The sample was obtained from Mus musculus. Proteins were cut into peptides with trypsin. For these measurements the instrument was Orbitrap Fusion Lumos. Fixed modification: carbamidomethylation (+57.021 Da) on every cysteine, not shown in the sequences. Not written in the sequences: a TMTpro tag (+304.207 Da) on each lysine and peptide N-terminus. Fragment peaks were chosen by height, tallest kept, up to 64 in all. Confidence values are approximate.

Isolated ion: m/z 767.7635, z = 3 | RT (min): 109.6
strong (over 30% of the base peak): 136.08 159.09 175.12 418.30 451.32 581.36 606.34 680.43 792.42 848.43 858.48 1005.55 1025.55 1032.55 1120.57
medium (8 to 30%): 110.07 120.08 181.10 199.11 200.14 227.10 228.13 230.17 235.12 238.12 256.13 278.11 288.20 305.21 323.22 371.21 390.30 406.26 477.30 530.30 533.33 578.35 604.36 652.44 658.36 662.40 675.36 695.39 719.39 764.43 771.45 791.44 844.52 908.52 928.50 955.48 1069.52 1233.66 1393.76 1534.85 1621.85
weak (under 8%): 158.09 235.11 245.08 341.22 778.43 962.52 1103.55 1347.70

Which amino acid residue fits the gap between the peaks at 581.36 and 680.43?
Measured gap 99.07 versus residue mass 99.07: a match to valine (V).

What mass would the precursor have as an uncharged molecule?
2300.269 Da, the result of (m/z minus 1.00728) times 3.

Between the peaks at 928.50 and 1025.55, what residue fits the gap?
Gap: 97.05 | Match: proline (P) | Residue mass: 97.05

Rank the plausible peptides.
LYVPMPTGIPHENIFIR
Reliability: secure, 99%

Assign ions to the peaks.
110.07: immonium H, 120.08: immonium F, 136.08: immonium Y, 158.09: y1-NH3, 175.12: y1, 238.12: int PTG-H2O, 256.13: int PTG, 288.20: y2, 305.21: whole tag, 390.30: a1, 418.30: b1, 581.36: b2, 652.44: a3, 662.40: y5, 680.43: b3, 791.44: y6, 908.52: b5, 928.50: y7, 1025.55: y8, 1393.76: y12, 1621.85: y14
Likely also present: TAEWYNIDFSLQNQLR (3+, m/z 768.06): 477.30: b2, 530.30: y4, 606.34: b3, 658.36: y5, 771.45: y6, 792.42: b4, 858.48: y7, 955.48: b5, 1005.55: y8, 1069.52: b6, 1120.57: y9, 1233.66: y10, 1347.70: y11